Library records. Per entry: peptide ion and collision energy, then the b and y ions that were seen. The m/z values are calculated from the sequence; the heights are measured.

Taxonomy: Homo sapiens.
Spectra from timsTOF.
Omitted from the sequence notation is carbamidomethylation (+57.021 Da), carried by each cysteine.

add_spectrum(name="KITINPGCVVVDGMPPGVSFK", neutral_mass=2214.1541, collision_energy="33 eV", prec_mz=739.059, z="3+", masses=[343.234,362.721,366.208,442.737,492.271,541.805,567.287,570.361,591.339,634.356,677.363,731.409,746.370,862.449,880.429,884.466,919.471,983.534,1034.498,1082.603,1133.566,1232.634], heights=[492,816,903,668,698,632,375,375,845,896,485,999,617,551,88,360,441,287,375,360,250,154], label=["b3","b7²⁺","y7²⁺","b8²⁺","b9²⁺","b10²⁺","y11²⁺","b5","b11²⁺","y6","b13²⁺","y7","y14²⁺","y8","y17²⁺","b8","y9","b9","y10","b10","y11","y12"])

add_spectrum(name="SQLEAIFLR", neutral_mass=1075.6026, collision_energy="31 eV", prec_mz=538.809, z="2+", masses=[329.182,435.271,529.262,548.355,619.393,642.346,748.435,861.519], heights=[743,487,429,371,826,474,698,999], label=["b3","y3","b5","y4","y5","b6","y6","y7"])

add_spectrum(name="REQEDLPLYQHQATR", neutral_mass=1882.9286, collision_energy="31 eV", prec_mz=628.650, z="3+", masses=[306.664,347.204,452.225,612.321,613.836,636.815,658.279,740.380,771.363], heights=[999,585,901,378,219,707,719,646,500], label=["y5²⁺","y3","y7²⁺","y5","y10²⁺","b10²⁺","b5","y6","b6"])

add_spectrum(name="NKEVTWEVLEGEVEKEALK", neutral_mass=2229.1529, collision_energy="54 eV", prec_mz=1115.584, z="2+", masses=[460.277,572.304,717.414,758.383,816.483,986.494,1285.642], heights=[999,787,106,611,705,235,447], label=["y4","b5","y6","b6","y7","b8","b11"])

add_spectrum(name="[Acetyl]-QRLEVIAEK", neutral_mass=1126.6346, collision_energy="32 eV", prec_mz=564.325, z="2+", masses=[327.178,347.193,440.262,460.277,559.345,569.304,668.373,688.388,781.457,801.472], heights=[556,323,721,849,999,548,571,210,278,789], label=["b2","y3","b3","y4","y5","b4","b5","y6","b6","y7"])

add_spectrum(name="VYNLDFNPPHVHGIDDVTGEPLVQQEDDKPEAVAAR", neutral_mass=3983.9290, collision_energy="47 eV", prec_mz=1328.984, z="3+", masses=[377.182,490.266,664.826,713.394,778.389,841.489,866.404,1329.153,1457.704], heights=[390,999,639,225,864,623,421,548,270], label=["b3","b4","y12²⁺","y7","y14²⁺","y8","b7","b24²⁺","b26²⁺"])

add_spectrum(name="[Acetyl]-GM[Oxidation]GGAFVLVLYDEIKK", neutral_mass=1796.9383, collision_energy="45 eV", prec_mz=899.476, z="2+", masses=[275.208,517.334,632.361,795.425,908.509,1007.577,1120.661,1219.730], heights=[999,967,723,797,755,595,553,478], label=["y2","y4","y5","y6","y7","y8","y9","y10"])

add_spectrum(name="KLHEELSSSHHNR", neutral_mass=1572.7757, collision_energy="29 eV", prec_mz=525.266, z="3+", masses=[282.143,319.169,426.221,469.234,508.288,533.755,563.280,574.788,598.276,637.330,650.312,666.806,723.348,737.344,750.414,824.376,837.446,1011.511,1066.502,1148.569,1195.545], heights=[605,639,798,999,999,841,342,990,359,491,175,841,666,946,438,473,403,254,561,342,350], label=["y4²⁺","b5²⁺","y3","y8²⁺","b4","y9²⁺","y4","b10²⁺","y10²⁺","b5","y5","y11²⁺","y12²⁺","y6","b6","y7","b7","b9","y9","b10","y10"])

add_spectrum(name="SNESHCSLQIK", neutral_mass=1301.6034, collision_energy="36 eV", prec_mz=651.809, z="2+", masses=[260.197,331.125,501.340,555.216,588.372,748.402,802.278,885.461,915.362,972.493,1043.421], heights=[364,999,588,364,700,476,467,560,373,551,364], label=["y2","b3","y4","b5","y5","y6","b7","y7","b8","y8","b9"])

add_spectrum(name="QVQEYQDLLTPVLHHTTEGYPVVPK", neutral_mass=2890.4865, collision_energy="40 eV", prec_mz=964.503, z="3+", masses=[244.166,485.235,648.299,837.454,888.483,901.465,989.530,1090.578,1122.605], heights=[500,386,412,999,377,745,614,605,666], label=["y2","b4","b5","y15²⁺","y8","b15²⁺","y9","y10","y20²⁺"])